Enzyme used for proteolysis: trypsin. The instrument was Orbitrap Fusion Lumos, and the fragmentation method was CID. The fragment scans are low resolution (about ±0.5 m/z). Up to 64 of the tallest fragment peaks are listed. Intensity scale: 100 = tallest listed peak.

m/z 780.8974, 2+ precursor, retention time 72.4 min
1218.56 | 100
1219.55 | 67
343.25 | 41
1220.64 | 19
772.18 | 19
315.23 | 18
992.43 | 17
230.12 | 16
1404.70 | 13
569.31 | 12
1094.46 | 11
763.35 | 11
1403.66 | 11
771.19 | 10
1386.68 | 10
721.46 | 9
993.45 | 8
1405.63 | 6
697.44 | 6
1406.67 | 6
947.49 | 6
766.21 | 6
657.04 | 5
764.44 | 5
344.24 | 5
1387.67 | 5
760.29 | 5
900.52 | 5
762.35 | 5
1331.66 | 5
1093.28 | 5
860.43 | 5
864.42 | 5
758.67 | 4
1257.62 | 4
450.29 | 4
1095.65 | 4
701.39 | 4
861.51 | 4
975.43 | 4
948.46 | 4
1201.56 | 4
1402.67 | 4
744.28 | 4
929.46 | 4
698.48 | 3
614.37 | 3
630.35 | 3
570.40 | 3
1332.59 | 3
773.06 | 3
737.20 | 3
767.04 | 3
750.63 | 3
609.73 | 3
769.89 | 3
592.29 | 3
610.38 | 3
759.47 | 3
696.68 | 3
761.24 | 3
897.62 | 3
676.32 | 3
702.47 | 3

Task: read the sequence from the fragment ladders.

The uncharged mass of the precursor at m/z 780.8974 (2+) is 1559.780 Da.

y ladder, starting at 19.018 for water plus a proton, read from the C-terminus:
y ion 614.37: +595.35 = a gap that this step does not resolve
y ion 701.39: +87.02 = S
y ion 864.42: +163.03 = Y
y ion 992.43: +128.01 = Q
y ion 1218.56: +226.13 = tentatively E + P, or L/I + L/I, order unknown
The last y ion falls 342.23 short of MH+, which corresponds to L/I with the terminal +229.16

b ions read from the N-terminal end; the starting point is a proton (1.007):
b1 343.25: +342.24 = L/I with the terminal +229.16
b3 569.31: +226.06 = tentatively E + P, or L/I + L/I, order unknown
b4 697.44: +128.13 = Q
b5 860.43: +162.99 = Y
b6 947.49: +87.06 = S
b7 1094.46: +146.97 = F
b8 1257.62: +163.16 = Y
b9 1386.68: +129.06 = E
Gap between the last b ion and the whole peptide (MH+, less water): 156.10 = R

Partial sequence: (+229.16)-L(226.06 Da)QYSFYER. L is written for L/I.

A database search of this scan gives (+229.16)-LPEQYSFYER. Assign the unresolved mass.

Gap 226.06 -> PE (226.095)
The whole peptide comes to 1559.782 Da, against 1559.780 measured.

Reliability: 0.99
Peaks accounted for: 614.37 y4 | 701.39 y5 | 864.42 y6 | 992.43 y7 | 1218.56 y9 | 609.73 y9++ | 343.25 b1 | 569.31 b3 | 697.44 b4 | 860.43 b5 | 947.49 b6 | 1094.46 b7 | 1257.62 b8 | 1386.68 b9 | 975.43 y7-NH3 | 1201.56 y9-NH3 | 929.46 b6-H2O | 315.23 a1 | 772.18 prec-H2O++ | 570.40 b3 M+1 | 698.48 b4 M+1 | 948.46 b6 M+1 | 993.45 y7 M+1 | 1095.65 b7 M+1 | 1219.55 y9 M+1 | 1387.67 b9 M+1